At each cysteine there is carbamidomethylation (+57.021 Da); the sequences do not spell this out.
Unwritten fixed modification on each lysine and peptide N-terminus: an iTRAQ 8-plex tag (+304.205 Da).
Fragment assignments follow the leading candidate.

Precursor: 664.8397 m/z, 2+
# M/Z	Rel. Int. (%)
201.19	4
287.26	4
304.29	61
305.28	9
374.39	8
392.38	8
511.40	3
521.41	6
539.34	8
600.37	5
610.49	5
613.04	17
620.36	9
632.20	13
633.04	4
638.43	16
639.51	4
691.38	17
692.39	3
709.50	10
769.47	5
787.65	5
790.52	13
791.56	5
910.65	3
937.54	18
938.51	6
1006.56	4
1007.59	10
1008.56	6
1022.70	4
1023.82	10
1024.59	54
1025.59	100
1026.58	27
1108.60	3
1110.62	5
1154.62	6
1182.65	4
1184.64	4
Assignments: 287.26 = y2-NH3, 304.29 = y2, 392.38 = b1, 511.40 = a2, 521.41 = b2-H2O, 539.34 = b2, 610.49 = a3, 620.36 = y5, 638.43 = b3, 639.51 = b3 iso1, 691.38 = y6, 692.39 = y6 iso1, 709.50 = b4, 790.52 = y7, 791.56 = y7 iso1, 910.65 = b6, 937.54 = y8, 938.51 = y8 iso1, 1007.59 = b7-H2O, 1025.59 = b7, 1026.58 = b7 iso1, 1154.62 = b8
Peptide call: SFVASNDER
Certainty: 99%
Other possibilities: -
Modifications: only the fixed ones
Calculated monoisotopic mass: 1327.6675 Da
Backbone bonds with an ion: 7 of 8
Precursor neutral mass: 1327.665 Da
Order not shown by the fragments: S5-N6

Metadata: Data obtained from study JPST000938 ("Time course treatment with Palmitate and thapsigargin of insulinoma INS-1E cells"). Organism: Rattus rattus. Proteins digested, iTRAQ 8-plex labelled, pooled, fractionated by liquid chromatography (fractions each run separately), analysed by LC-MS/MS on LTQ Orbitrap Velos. Sample details: material: INS-1E insulinoma cells; strain: INS-1E. Digestion: trypsin. Acquired on LTQ Orbitrap Velos with CID. Fragment masses are of low resolution, good to about 0.5 m/z.